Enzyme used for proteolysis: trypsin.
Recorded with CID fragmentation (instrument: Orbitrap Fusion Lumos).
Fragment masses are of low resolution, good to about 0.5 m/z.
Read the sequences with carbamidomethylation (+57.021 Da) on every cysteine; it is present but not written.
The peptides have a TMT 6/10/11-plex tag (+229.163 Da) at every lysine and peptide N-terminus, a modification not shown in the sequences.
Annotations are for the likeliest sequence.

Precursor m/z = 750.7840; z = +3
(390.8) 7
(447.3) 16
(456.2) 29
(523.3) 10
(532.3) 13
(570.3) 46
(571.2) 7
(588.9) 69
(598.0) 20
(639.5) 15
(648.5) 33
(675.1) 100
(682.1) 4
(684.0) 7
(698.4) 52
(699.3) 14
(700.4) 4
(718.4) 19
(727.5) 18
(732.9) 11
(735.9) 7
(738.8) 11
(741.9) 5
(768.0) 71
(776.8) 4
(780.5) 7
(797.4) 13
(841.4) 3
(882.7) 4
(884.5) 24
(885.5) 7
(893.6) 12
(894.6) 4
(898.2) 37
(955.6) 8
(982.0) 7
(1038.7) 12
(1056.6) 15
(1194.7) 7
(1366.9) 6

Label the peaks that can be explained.
456.2: y4+, 570.3: y5+ +N, 698.4: y6+ +Q, 797.4: y7+ +V, 884.5: y8+ +S, 955.6: y9+ +A, 1056.6: y10+ +T, 735.9: y14++, 780.5: b5+, 893.6: b6+ +I, 447.3: b6++, 1194.7: b9+ +STI, 598.0: b9++, 648.5: b10++ +T, 1366.9: b11+ +A, 684.0: b11++, 776.8: b13++ +SV, 898.2: b15++ +QN, 982.0: b17++ +PA, 1038.7: b18++ +L, 588.9: b9-H2O++, 675.1: b11-H2O++, 718.4: b12-H2O++, 768.0: b13-H2O++, 639.5: b10-H2O++ or a4+, 571.2: y5+ isotope, 699.3: y6+ isotope, 885.5: y8+ isotope, 894.6: b6+ isotope

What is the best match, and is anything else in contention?
* VLPQLISTITASVQNPALR	99%